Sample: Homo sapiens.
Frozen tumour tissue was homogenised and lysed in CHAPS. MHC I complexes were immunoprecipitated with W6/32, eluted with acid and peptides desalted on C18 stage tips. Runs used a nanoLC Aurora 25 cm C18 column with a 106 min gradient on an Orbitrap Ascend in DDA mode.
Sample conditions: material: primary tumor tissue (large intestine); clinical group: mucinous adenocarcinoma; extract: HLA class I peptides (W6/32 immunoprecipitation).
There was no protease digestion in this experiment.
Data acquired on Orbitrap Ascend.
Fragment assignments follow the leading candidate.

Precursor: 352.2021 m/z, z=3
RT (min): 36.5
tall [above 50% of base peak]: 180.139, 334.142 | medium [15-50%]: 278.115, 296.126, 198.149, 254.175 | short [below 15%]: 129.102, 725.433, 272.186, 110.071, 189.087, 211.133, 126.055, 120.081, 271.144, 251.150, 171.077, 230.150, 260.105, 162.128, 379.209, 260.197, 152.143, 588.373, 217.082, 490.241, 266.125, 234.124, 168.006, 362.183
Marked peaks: y2 +KI = 260.20, y5 +QVT = 588.37, y6 +H = 725.43, b2 +SE = 217.08, a2 = 189.09, immonium H = 110.07
Possible sequences:
- SEIHQVTKI (0.85)
- none of these (0.15)
Mods: none; Molecular formula: C46H79N13O15; Calculated monoisotopic mass: 1053.5819 Da; Precursor mass error: +2.5 ppm; Intensity explained: 4%; Protein: TBC1 domain family member 2A (TBC1D2, Q9BYX2); Position in protein: 473-481; Organism: Homo sapiens